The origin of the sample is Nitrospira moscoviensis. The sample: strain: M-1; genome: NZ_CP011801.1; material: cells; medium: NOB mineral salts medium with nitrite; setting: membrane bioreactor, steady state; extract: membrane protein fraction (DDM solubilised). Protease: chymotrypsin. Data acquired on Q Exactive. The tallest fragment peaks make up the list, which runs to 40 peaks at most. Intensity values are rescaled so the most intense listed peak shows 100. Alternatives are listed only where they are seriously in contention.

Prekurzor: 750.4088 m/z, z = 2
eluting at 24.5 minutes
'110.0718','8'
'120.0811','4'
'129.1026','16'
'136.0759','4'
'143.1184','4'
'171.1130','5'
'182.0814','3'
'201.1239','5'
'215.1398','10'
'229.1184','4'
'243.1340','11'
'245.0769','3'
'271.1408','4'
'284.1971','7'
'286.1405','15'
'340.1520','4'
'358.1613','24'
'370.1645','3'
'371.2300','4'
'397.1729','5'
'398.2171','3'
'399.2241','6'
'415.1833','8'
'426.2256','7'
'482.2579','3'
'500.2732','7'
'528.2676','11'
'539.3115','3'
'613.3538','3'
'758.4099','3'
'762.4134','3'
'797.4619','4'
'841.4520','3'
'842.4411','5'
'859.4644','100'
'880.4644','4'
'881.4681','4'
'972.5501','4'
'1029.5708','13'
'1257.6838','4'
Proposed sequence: LEDLGIPGSRIQTT
Confidence: 90%
Molecular formula: C64H110N18O23; Monoisotopic mass: 1498.7991 Da; Matched intensity: 76%; Backbone bonds with an ion: 6 of 13; Neutral mass: 1498.803 Da
Peak assignments:
ion	m/z
y7	762.4134
y8	859.4644
y9	972.5501
y10	1029.5708
y12	1257.6838
b2	243.1340
b3	358.1613
b5	528.2676
y8-H2O	841.4520
y8-NH3	842.4411
b3-H2O	340.1520
a2	215.1398
a5	500.2732
int LG-CO	143.1184
int LG	171.1130
int DL-CO	201.1239
int DL	229.1184
int ED	245.0769
int LGI	284.1971
int DLG	286.1405
int PGSR	398.2171
int DLGI	399.2241
int EDLG	415.1833